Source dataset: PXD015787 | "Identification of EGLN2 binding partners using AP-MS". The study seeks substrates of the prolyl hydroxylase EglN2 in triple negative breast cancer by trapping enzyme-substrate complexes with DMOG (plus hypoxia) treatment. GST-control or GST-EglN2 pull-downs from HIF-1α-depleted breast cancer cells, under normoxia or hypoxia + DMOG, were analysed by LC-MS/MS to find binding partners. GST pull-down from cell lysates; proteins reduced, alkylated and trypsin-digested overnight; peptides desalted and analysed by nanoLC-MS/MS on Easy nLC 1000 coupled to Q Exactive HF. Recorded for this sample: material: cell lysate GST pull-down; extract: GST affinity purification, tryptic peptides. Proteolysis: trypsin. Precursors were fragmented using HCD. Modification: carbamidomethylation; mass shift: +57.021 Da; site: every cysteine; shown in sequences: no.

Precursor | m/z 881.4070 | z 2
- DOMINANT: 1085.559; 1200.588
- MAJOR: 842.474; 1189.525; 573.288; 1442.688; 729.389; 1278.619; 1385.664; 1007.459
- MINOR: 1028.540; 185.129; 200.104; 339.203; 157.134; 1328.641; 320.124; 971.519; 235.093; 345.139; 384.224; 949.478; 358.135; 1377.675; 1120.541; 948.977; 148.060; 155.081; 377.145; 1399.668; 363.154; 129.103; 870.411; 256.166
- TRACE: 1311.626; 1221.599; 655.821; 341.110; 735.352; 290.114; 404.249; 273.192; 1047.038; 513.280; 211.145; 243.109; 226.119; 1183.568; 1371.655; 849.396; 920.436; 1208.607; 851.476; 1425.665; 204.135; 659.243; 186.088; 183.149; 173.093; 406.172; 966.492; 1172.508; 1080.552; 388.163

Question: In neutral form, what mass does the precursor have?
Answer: (m/z − 1.00728) × 2 = 1760.799 Da.

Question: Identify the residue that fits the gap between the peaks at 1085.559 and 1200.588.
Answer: They sit 115.029 apart, and that matches aspartate (D) (residue mass 115.027).

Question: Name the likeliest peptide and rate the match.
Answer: DGFGGQDGGELRPLQSE, probability 0.99

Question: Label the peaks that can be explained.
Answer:
1085.559 y10
1200.588 y11
842.474 y7
1189.525 b12
573.288 y5
1442.688 y14
729.389 y6
1385.664 y13
1028.540 y9
339.203 PLQ internal
1328.641 y12
320.124 b3
971.519 y8
235.093 y2
345.139 y3-H2O
358.135 GGQD internal
148.060 y1
377.145 b4
1399.668 b14
363.154 y3
1311.626 y12-NH3
655.821 y12-H2O++
211.145 PL internal
243.109 GGQ internal
1183.568 y11-NH3
1425.665 y14-NH3
659.243 b7-H2O
186.088 GQ internal
183.149 PL-CO internal
1172.508 b12-NH3

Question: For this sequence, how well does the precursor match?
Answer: The calculated m/z comes out at 881.4056, for an error of +1.6 ppm.

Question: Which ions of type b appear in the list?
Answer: b3, b4, b12 and b14.

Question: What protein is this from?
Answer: Prolyl hydroxylase EGLN2 (EGLN2, Q96KS0), residues 78 to 94.

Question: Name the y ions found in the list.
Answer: y1, y2, y3, y5, y6, y7, y8, y9, y10, y11, y12, y13 and y14.